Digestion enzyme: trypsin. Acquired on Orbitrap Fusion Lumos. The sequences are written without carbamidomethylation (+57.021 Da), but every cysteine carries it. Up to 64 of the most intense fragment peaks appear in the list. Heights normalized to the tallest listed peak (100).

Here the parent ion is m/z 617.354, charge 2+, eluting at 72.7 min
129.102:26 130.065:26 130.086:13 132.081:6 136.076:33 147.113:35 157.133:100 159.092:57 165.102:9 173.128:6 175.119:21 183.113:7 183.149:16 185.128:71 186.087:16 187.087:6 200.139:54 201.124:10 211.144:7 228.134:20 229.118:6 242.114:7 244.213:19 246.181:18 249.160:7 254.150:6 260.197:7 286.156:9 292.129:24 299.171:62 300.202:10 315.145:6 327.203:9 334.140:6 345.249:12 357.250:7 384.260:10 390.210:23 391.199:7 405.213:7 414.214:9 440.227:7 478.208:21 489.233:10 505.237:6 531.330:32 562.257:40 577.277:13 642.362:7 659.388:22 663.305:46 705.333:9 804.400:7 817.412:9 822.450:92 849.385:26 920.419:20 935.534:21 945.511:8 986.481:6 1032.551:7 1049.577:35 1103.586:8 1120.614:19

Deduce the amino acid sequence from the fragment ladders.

Precursor neutral mass is 1232.693 Da (m/z 617.354, charge state 2+).

Series: y; read from: C-terminus; start: water plus a proton (19.018):
y1 147.113: +128.095 = K
y2 246.181: +99.068 = V
y3 345.249: +99.068 = V
y4 531.330: +186.081 = W
y5 659.388: +128.058 = Q
y6 822.450: +163.062 = Y
y7 935.534: +113.084 = L/I
y8 1049.577: +114.043 = N
y9 1120.614: +71.037 = A
From the last y ion to the whole peptide (MH+): 113.09 = L/I

b series, N-terminal end first, starting from the mass of a proton (1.007):
b2 185.128: +184.121 = a gap, perhaps A + L/I
b3 299.171: +114.043 = N

The match is LANIYQWVVK (calculated mass 1232.692 Da). The steps do not tell L from I, so the letters chosen there are not shown by the ladders.

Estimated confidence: 99%
Annotated peaks: 147.11 [y1], 246.18 [y2], 345.25 [y3], 531.33 [y4], 659.39 [y5], 822.45 [y6], 935.53 [y7], 1049.58 [y8], 1120.61 [y9], 185.13 [b2], 299.17 [b3], 129.10 [y1-H2O], 130.09 [y1-NH3], 642.36 [y5-NH3], 1032.55 [y8-NH3], 1103.59 [y9-NH3], 157.13 [a2], 186.09 [int. AN], 200.14 [int. NI-CO], 228.13 [int. NI], 286.16 [int. WV], 292.13 [int. YQ], 315.15 [int. QW], 391.20 [int. NIY], 405.21 [int. IYQ], 414.21 [int. QWV], 478.21 [int. YQW], 577.28 [int. YQWV], 136.08 [Imm-Y], 159.09 [Imm-W]
Likely interfering peptide: ALSGPIYDIAWTGDSQR (3+, m/z 617.31): 175.12 [y1], 390.21 [y3], 505.24 [y4], 562.26 [y5], 663.31 [y6], 817.41 [b8], 849.39 [y7], 920.42 [y8]